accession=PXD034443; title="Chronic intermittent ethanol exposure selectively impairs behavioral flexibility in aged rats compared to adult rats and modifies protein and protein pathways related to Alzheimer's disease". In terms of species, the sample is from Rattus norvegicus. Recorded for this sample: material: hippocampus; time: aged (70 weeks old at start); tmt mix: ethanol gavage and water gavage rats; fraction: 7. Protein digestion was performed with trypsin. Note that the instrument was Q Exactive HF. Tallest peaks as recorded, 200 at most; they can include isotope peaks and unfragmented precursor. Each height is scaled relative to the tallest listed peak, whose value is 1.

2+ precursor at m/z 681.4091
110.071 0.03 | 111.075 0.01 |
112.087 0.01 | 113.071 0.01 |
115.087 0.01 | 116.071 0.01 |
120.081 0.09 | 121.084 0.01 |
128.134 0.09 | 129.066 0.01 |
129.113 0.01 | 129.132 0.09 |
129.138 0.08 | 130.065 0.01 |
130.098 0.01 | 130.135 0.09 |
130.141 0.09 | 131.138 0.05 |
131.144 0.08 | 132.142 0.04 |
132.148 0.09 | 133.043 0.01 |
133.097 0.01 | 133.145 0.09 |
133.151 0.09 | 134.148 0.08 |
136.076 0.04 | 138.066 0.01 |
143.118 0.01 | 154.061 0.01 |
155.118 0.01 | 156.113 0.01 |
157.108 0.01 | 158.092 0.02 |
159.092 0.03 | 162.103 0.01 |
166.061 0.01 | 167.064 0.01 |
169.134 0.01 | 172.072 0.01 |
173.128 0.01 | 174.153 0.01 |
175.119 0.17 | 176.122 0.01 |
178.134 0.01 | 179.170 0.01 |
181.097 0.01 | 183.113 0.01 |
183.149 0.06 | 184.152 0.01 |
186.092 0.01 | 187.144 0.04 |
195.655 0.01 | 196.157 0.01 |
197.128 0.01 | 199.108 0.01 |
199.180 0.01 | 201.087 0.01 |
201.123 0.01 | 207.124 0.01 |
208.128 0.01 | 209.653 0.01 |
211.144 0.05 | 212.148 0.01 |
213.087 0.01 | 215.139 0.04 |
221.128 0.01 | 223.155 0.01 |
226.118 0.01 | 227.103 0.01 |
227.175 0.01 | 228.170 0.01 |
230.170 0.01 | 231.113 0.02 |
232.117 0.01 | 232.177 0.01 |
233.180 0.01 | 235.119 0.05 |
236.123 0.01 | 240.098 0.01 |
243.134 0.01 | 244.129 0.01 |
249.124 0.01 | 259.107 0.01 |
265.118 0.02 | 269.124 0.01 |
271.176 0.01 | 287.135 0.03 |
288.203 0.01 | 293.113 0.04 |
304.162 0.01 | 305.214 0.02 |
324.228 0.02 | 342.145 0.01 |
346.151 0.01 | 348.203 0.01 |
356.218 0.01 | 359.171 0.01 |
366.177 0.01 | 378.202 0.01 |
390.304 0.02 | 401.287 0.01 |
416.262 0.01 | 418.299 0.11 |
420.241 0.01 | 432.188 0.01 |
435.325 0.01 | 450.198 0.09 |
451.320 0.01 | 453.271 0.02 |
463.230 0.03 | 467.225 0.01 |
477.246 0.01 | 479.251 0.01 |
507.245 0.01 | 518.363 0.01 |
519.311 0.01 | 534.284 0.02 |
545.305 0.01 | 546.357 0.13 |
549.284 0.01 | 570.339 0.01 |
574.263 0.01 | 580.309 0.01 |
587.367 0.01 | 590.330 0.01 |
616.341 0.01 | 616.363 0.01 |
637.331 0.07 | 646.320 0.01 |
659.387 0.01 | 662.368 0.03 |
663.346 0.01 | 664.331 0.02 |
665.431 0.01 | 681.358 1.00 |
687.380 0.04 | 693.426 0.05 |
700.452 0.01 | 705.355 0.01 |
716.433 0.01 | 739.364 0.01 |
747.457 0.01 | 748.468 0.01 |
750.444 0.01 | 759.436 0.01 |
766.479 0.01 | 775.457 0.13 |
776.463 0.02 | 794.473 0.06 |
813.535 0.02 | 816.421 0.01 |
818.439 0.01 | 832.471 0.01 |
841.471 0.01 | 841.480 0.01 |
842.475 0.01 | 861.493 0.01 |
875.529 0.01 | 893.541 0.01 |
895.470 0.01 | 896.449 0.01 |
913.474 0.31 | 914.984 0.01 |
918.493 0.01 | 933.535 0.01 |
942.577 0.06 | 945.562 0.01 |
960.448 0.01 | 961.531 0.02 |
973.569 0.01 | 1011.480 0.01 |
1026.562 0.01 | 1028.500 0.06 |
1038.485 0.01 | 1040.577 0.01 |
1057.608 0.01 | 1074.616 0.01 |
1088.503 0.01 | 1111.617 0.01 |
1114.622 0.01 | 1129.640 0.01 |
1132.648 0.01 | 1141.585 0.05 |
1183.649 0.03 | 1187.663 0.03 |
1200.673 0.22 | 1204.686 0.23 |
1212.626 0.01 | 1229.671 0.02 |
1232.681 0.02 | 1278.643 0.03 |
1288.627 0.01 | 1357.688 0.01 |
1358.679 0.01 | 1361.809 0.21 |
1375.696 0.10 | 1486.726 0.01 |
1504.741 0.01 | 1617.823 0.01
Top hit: [TMTpro]-DEIIWLLR
Match probability: 99%
Next best: none close
PTMs: a TMTpro tag on the N-terminus
Elemental formula: C58[13C]7H105N13[15N]2O16
Theoretical neutral mass: 1360.8039 Da
Error: -0.2 ppm
Matched intensity: 31%
Backbone bonds with an ion: 7 of 7
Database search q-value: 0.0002
Organism: Rattus norvegicus
Measured neutral mass: 1360.804 Da
Fragment assignments: 1361.809 -> precursor, 175.119 -> y1, 775.457 -> b4, 129.132 -> reporter ion, 132.148 -> reporter ion, 133.145 -> reporter ion, 130.141 -> reporter ion, 133.151 -> reporter ion, 128.134 -> reporter ion, 130.135 -> reporter ion, 131.144 -> reporter ion, 134.148 -> reporter ion, 129.138 -> reporter ion, 942.577 -> y7, 131.138 -> reporter ion, 132.142 -> reporter ion, 159.092 -> W immonium, 662.368 -> b3, 961.531 -> b5, 158.092 -> y1-NH3, 813.535 -> y6, 305.214 -> tag ion, 776.463 -> b4 isotope, 420.241 -> b1, 549.284 -> b2, 271.176 -> y2-NH3, 1074.616 -> b6, 112.087 -> R-NH3 immonium, 288.203 -> y2, 587.367 -> y4, 700.452 -> y5, 401.287 -> y3, 157.108 -> y1-H2O, 933.535 -> a5, 570.339 -> y4-NH3, 747.457 -> a4, 129.113 -> R immonium, 176.122 -> y1 isotope